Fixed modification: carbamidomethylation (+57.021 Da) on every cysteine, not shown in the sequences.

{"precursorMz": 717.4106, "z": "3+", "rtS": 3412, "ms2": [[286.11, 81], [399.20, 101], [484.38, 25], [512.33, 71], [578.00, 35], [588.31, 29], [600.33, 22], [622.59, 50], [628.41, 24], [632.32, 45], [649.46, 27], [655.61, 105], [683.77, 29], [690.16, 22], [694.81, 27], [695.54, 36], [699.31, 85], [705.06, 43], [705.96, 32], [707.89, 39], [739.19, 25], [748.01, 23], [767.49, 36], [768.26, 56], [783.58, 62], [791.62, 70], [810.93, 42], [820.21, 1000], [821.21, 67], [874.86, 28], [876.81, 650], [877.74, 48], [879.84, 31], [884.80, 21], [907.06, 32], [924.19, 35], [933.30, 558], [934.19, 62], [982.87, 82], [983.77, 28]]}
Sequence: DAVLIGSQIVSSLQHIVSRK 99%
PTMs: none; Formula: C94H164N28O29; Precursor error: -5.5 ppm; Bonds covered: 7 of 19; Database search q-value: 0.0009; Order taken from the database: D1-A2, Q8-V10, S11-K20
Labelled peaks: 286.11: b3, 399.20: b4, 512.33: b5, 578.00: y10^2, 655.61: y18^3, 748.01: y13^2, 791.62: y14^2, 820.21: y15^2, 876.81: y16^2, 933.30: y17^2, 982.87: y18^2

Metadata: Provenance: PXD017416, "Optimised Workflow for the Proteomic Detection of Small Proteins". Sampled organism(s): Bacillus subtilis subsp. subtilis str. 168. Sample conditions: strain: 168 trp+; material: cells (intracellular proteins); extract: Lys-C digest; method: LTQ Orbitrap Elite, CID. The fragments were produced by CID. Fragments were measured at unit resolution, so match them within 0.5 m/z.